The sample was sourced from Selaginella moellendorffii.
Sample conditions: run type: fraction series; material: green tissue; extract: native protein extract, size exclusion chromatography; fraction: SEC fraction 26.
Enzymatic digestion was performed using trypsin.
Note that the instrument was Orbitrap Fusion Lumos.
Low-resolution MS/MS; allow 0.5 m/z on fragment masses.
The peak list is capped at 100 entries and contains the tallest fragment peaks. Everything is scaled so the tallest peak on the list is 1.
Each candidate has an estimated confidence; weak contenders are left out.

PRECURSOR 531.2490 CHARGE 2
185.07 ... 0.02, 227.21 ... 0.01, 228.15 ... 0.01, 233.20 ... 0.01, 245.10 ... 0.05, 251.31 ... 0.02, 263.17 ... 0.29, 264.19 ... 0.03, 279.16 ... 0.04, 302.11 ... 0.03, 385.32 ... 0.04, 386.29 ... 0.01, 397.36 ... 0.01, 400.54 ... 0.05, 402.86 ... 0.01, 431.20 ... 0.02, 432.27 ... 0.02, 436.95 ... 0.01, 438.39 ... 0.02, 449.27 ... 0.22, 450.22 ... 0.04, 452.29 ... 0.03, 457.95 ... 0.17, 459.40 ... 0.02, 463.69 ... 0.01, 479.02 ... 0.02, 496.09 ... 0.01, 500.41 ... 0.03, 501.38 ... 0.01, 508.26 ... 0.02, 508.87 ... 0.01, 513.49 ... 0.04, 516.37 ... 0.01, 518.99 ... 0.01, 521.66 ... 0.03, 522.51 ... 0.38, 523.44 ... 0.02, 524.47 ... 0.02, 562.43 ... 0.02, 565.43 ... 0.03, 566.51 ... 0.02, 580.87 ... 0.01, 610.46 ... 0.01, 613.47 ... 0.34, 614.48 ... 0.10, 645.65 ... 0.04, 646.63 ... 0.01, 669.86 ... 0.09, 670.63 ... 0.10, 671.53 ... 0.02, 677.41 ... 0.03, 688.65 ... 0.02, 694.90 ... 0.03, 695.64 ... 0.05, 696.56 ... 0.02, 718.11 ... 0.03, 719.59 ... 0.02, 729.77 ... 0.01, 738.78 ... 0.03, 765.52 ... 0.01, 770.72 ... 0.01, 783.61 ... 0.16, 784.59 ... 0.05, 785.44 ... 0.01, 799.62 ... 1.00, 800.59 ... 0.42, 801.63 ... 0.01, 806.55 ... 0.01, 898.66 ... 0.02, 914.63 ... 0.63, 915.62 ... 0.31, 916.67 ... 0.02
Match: RVEDLWDE
Confidence in the match: 99%
Formula: C46H68N12O17
Intensity explained: 75%
Bond coverage: 5 of 7
Stretches of unproven order: R1-E3
Assignments: y(2)-18 (245.10); y(2) (263.17); b(3) (385.32); b(3) isotope (386.29); y(3)-18 (431.20); y(3) (449.27); y(3) isotope (450.22); b(7)^2 (457.95); b(4) (500.41); b(4) isotope (501.38); prec-18^2 (522.51); y(4) (562.43); b(5) (613.47); b(5) isotope (614.48); y(5) (677.41); b(6) (799.62); b(6) isotope (800.59); b(7) (914.63); b(7) isotope (915.62)